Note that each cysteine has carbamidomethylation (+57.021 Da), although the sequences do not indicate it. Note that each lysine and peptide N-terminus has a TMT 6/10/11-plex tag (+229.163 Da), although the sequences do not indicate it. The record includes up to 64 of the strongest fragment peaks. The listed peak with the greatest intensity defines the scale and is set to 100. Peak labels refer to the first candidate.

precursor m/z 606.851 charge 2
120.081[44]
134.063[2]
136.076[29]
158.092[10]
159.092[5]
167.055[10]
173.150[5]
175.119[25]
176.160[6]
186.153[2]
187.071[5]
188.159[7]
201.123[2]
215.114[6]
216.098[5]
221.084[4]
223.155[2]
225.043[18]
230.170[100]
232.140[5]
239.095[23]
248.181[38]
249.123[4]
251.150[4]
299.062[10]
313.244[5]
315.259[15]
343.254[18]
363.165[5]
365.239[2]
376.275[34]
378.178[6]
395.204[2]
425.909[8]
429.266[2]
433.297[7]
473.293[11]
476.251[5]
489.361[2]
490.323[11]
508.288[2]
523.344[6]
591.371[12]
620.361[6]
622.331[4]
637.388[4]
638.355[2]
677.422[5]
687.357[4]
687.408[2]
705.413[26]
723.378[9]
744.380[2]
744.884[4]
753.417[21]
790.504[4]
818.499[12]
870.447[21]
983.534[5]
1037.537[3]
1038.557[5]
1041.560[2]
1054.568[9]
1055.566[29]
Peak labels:
Imm-F 120.081
Imm-Y 136.076
y(1)-NH3 158.092
y(1) 175.119
y(2)-NH3 215.114
tag ion 230.170
y(2) 232.140
a(1) 315.259
b(1) 343.254
internal-FTN 363.165
y(3)-NH3 378.178
y(3) 395.204
internal-FTNL 476.251
b(2) 490.323
y(4) 508.288
b(3) 591.371
y(5) 622.331
a(4) 677.422
b(4)-H2O 687.408
b(4) 705.413
y(6) 723.378
a(5) 790.504
b(5) 818.499
y(7) 870.447
Best hit: IFTNLYGR, almost certain
Modified residues: only the fixed ones
Monoisotopic mass: 1211.6865 Da
Cleavages seen: 7 of 7
Taxon: Homo sapiens
Residues the ladder does not order: none

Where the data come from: This one is from Homo sapiens. Proteins were subjected to digestion with trypsin. The peptide ions were fragmented by HCD; the mass spectrometer was Q Exactive.